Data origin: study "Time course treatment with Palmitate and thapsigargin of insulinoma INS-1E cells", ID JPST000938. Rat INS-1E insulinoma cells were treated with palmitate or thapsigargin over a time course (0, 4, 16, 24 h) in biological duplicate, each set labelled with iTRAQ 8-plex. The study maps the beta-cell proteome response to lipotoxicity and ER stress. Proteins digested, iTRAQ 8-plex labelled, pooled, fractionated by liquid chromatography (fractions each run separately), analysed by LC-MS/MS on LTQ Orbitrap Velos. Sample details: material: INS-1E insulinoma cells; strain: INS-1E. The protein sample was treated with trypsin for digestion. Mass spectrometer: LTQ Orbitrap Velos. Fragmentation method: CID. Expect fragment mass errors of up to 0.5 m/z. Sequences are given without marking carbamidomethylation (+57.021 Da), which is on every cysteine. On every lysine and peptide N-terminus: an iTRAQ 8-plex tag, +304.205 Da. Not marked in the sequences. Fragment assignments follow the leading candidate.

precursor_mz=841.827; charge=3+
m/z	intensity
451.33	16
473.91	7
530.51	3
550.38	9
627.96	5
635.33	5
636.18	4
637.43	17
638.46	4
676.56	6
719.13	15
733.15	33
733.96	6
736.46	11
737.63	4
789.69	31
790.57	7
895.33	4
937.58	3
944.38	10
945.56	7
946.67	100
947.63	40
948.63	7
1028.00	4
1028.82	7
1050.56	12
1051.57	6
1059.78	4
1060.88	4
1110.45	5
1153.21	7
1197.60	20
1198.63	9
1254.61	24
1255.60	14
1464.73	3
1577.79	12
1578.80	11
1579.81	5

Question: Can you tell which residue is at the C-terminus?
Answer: Lysine, i.e. K.

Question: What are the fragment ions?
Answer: 451.33 -> y1, 550.38 -> y2, 637.43 -> y3, 736.46 -> y4, 946.67 -> y6, 473.91 -> y6 2+, 1059.78 -> y7, 530.51 -> y7 2+, 635.33 -> y9 2+, 937.58 -> b5, 1050.56 -> b6, 1197.60 -> b7, 1254.61 -> b8, 627.96 -> b8 2+, 676.56 -> b9 2+, 1464.73 -> b10, 733.15 -> b10 2+, 1577.79 -> b11, 789.69 -> b11 2+, 944.38 -> b14 2+, 1028.00 -> b16-H2O 2+, 638.46 -> y3 isotope, 947.63 -> y6 isotope, 1198.63 -> b7 isotope, 1255.60 -> b8 isotope, 1578.80 -> b11 isotope

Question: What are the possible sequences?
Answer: VM[Oxidation]QEEIFGPILPIVSVK, high

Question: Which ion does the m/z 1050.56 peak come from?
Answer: Assignment for m/z 1050.56: b6, i.e. the first 6 residues (VMQEEI), charge 1+.

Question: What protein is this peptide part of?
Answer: Aldehyde dehydrogenase family 3 member A2 (Aldh3a2, P30839, Rattus norvegicus), residues 327 to 343.